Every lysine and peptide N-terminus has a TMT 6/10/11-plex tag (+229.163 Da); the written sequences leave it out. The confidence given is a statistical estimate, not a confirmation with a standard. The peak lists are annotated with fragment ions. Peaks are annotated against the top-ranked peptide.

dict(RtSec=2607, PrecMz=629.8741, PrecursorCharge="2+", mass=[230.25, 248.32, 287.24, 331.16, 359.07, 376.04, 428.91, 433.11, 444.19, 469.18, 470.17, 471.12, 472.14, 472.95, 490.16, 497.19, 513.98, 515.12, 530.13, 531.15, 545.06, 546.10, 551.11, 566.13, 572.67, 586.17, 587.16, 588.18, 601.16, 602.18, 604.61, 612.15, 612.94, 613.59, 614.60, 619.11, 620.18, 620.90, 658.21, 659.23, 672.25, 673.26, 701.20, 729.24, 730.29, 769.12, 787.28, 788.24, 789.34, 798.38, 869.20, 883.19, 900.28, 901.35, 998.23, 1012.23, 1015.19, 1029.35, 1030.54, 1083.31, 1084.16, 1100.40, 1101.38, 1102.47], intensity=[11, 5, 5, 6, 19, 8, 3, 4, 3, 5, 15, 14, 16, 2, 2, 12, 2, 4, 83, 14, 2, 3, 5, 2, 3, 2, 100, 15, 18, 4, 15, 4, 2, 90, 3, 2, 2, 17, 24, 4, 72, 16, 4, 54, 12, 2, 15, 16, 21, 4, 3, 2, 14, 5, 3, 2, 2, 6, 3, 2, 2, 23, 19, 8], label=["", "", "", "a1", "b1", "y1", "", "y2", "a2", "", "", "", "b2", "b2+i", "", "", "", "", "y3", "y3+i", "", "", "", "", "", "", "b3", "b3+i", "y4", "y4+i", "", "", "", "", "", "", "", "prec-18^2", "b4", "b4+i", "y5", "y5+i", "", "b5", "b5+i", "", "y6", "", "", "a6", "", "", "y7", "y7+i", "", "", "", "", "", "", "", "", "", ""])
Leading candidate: ELDAAPGK, 99%
Formula: C50[13C]8H97N11[15N]2O17 | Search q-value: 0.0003 | Protein: Protein SDA1 homolog (SDAD1, Q9NVU7) | Residues: 567-574 | Protein's organism: Homo sapiens | Measured neutral mass: 1257.734 Da | Stretches of unproven order: none

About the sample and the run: Sample origin: Homo sapiens. Experimental condition: strain: WM3918; material: melanoma cells; genotype: CRKL overexpression; extract: anti-V5 immunoprecipitation; multiplexed groups: V5-tagged CRKL bait (6 replicates) and untagged CRKL control (5 replicates). The proteins had been digested by trypsin. Acquisition: CID on Orbitrap Fusion Lumos. Fragments were measured at unit resolution, so match them within 0.5 m/z.